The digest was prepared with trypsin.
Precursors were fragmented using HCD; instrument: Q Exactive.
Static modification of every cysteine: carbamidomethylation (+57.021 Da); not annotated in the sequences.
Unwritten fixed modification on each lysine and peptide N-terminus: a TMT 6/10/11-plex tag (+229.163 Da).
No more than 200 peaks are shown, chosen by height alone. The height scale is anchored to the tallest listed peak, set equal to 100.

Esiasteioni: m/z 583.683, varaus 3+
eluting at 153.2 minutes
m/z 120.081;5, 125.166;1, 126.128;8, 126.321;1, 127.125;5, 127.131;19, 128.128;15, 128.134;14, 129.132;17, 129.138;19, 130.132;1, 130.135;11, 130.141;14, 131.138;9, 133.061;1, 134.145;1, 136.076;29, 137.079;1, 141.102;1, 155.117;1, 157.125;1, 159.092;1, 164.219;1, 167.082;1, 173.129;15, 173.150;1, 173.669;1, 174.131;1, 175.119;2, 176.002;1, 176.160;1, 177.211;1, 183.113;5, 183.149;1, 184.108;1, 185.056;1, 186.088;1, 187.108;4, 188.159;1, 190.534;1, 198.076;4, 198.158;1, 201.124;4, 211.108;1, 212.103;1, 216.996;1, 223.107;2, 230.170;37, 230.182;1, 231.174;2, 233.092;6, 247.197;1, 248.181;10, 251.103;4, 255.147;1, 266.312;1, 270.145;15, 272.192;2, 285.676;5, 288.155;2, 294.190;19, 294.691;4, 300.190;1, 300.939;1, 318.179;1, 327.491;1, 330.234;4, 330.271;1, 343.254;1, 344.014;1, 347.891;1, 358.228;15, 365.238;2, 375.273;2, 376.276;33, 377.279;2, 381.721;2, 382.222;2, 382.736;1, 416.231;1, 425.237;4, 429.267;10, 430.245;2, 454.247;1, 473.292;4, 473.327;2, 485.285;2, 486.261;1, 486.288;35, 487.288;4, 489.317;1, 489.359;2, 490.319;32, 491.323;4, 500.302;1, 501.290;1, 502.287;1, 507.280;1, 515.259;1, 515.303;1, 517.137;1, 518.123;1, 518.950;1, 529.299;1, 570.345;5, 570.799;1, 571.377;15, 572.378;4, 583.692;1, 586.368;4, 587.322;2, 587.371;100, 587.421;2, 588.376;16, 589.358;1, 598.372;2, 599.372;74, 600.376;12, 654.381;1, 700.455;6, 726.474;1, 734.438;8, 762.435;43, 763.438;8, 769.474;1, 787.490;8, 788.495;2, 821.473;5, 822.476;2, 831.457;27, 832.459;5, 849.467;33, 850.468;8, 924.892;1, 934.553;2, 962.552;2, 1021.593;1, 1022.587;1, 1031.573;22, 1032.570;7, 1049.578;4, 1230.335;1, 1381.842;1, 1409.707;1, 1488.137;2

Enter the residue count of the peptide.
It has 12 residues.

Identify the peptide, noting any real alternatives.
QAGLYSISLPNK (prob. 99%)

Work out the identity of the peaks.
587.371 (y3), 599.372 (b4), 762.435 (b5), 230.170 (cleaved tag), 486.288 (b3), 376.276 (y1), 849.467 (b6), 490.319 (y2), 136.076 (immonium Y), 831.457 (b6-H2O), 1031.573 (b8-H2O), 127.131 (reporter), 129.138 (reporter), 294.190 (y3^2+), 129.132 (reporter), 588.376 (y3 M+1), 270.145 (internal SIS-H2O), 571.377 (a4), 173.129 (internal SI-CO), 128.128 (reporter), 358.228 (b1), 128.134 (reporter), 130.141 (reporter), 600.376 (b4 M+1), 130.135 (reporter), 429.267 (b2), 131.138 (reporter), 850.468 (b6 M+1), 734.438 (a5), 126.128 (reporter), 763.438 (b5 M+1), 787.490 (y5), 1032.570 (b8-H2O M+1), 233.092 (internal YS-H2O), 700.455 (y4), 570.345 (y3-NH3), 127.125 (reporter), 821.473 (a6), 832.459 (b6-H2O M+1), 183.113 (internal SI-H2O), 285.676 (y3-NH3^2+), 491.323 (y2 M+1), 330.234 (a1), 1049.578 (b8), 473.292 (y2-NH3), 487.288 (b3 M+1), 294.691 (y3^2+ M+1), 251.103 (internal YS), 201.124 (internal SI), 572.378 (a4 M+1), 934.553 (a7), 962.552 (b7), 377.279 (y1 M+1), 223.107 (internal YS-CO), 822.476 (a6 M+1), 231.174 (cleaved tag M+1), 288.155 (internal SIS), 788.495 (y5 M+1), 1021.593 (a8), 769.474 (y5-H2O), 212.103 (internal PN), 137.079 (immonium Y M+1), 174.131 (internal SI-CO M+1), 184.108 (internal PN-CO), 130.132 (reporter)

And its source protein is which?
Very-long-chain (3R)-3-hydroxyacyl-CoA dehydratase 2 (HACD2, Q6Y1H2), residues 196 to 207.

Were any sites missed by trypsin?
No missed sites.